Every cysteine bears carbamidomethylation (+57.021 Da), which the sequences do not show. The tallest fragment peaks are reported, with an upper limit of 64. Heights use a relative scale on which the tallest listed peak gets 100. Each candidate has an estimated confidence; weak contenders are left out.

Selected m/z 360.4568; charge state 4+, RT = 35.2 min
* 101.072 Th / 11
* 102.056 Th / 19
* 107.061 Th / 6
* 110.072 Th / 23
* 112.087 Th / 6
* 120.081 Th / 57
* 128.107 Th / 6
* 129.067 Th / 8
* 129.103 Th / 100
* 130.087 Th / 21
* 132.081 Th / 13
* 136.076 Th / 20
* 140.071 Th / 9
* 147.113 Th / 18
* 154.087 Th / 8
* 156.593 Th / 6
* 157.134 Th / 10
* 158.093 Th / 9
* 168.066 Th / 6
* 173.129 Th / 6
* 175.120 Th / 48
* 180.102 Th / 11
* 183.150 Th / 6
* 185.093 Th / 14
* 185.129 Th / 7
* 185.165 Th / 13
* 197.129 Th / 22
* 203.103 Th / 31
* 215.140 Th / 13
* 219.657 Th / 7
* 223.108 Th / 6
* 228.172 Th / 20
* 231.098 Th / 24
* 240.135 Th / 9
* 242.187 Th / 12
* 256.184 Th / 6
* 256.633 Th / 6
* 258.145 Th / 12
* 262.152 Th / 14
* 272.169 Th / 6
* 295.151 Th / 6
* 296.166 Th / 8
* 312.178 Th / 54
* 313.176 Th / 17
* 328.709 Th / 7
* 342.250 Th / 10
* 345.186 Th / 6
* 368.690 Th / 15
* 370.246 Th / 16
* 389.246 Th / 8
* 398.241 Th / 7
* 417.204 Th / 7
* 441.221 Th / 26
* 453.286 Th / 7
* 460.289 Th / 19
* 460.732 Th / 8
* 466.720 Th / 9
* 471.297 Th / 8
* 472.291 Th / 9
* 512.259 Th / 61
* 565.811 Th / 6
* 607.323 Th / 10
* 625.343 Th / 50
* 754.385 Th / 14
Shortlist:
1. LKQITTELAEHR [almost certain]
PTMs: none | Formula: C62H107N19O20 | Bonds covered: 8 of 11 | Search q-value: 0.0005 | Precursor neutral mass: 1437.798 Da
Ions assigned:
m/z 101.07: Imm-Q
m/z 102.06: Imm-E
m/z 110.07: Imm-H
m/z 112.09: Imm-R-17
m/z 156.59: y2^2
m/z 158.09: y1-17
m/z 175.12: y1
m/z 242.19: b2
m/z 256.63: y4^2
m/z 295.15: y2-17
m/z 312.18: y2
m/z 313.18: y5^2
m/z 342.25: a3
m/z 368.69: y6-18^2
m/z 370.25: b3
m/z 441.22: y3
m/z 471.30: internal-KQIT
m/z 512.26: y4
m/z 625.34: y5
m/z 754.39: y6

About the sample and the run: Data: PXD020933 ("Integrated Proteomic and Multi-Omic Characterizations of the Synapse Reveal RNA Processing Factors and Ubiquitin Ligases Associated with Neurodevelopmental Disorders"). The study's record names Homo sapiens and Mus musculus. The study maps the composition of the excitatory synapse by proteomics of postsynaptic density (PSD) preparations from human iPSC-derived induced neurons and third-trimester fetal human cortex. It also maps the interactors of the neurodevelopmental disorder proteins CUL3 and DDX3X by immunoprecipitation from adult mouse cortex, with IgG as control. Sample details: material: cortex; genotype: wild type; treatment: immunoprecipitation with anti-CUL3; time: adult; extract: immunoprecipitate. For digestion, trypsin was used. Fragment spectra were generated by HCD and measured on Q Exactive.